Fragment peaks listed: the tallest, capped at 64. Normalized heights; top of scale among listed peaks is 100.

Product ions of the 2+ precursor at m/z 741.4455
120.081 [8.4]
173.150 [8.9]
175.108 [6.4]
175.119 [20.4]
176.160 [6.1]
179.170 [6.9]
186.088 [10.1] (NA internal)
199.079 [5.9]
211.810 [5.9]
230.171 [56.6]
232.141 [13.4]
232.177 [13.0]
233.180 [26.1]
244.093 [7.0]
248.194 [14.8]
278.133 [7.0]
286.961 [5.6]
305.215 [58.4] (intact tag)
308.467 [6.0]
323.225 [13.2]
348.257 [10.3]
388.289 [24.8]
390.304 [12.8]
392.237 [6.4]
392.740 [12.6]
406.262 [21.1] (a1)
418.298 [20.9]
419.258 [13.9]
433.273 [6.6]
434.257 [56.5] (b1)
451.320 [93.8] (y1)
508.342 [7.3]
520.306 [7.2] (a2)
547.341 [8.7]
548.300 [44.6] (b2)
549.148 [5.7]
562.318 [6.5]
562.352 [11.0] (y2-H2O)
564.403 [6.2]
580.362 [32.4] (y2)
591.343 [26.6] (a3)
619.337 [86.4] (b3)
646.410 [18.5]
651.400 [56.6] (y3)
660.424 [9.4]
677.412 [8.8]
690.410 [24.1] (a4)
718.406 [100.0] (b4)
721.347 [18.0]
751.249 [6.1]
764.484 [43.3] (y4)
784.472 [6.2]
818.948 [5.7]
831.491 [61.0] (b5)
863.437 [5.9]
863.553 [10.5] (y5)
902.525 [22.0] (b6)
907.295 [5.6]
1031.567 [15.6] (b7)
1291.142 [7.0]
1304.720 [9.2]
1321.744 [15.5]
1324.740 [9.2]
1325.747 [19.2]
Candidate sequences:
  [+304.2071]-ENAVLAEK[+304.2071] [high]
Formula: C53[13C]14H114N12[15N]4O20
Explained intensity: 60%
Observed mass: 1480.876 Da

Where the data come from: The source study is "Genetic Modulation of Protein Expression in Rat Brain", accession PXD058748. The sample analysed here came from Rattus norvegicus. Sample details: material: whole brain. For digestion, trypsin was used. Note that the data were acquired on Orbitrap Fusion with HCD fragmentation.